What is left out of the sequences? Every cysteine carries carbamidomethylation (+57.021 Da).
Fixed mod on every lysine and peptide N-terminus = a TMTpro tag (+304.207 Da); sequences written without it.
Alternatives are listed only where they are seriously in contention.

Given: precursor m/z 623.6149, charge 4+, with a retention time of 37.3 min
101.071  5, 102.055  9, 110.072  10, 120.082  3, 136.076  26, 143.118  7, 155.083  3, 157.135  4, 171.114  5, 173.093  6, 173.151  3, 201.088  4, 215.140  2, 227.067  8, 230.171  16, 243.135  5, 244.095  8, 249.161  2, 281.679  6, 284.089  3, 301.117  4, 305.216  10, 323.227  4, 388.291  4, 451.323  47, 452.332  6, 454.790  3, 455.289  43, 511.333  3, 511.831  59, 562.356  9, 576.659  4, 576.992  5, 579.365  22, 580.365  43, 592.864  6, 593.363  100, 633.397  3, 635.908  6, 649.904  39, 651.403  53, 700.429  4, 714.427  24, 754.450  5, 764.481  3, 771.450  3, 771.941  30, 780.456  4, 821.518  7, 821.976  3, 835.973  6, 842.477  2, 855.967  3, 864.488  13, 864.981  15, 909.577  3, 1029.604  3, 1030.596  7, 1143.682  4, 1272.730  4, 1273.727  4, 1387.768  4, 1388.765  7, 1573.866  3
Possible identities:
  GKDLYLEDQGLAEK | confident, 99%
Mods: only the fixed ones | Chemical formula: C93[13C]21H186N20[15N]6O34 | Theoretical neutral mass: 2490.4151 Da | Intensity explained: 75%
Fragment annotation:
m/z 101.071: immonium Q
m/z 102.055: immonium E
m/z 136.076: immonium Y
m/z 143.118: internal GL-CO
m/z 171.114: internal GL
m/z 173.093: internal AE-CO
m/z 201.088: internal AE
m/z 215.140: internal LE-CO
m/z 243.135: internal LE
m/z 244.095: internal DQ
m/z 281.679: y2-H2O++
m/z 301.117: internal DQG
m/z 305.216: whole tag
m/z 451.323: y1
m/z 455.289: b3++
m/z 511.831: b4++
m/z 562.356: y2-H2O
m/z 580.365: y2
m/z 593.363: b5++
m/z 633.397: y3-H2O
m/z 649.904: b6++
m/z 651.403: y3
m/z 714.427: b7++
m/z 764.481: y4
m/z 771.941: b8++
m/z 835.973: b9++
m/z 855.967: b10-NH3++
m/z 864.488: b10++
m/z 909.577: b3

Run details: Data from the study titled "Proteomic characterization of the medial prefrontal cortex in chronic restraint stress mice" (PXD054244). Taxon: Mus musculus. Experimental condition: material: medial prefrontal cortex. The protease used was trypsin. The instrument was Orbitrap Fusion Lumos.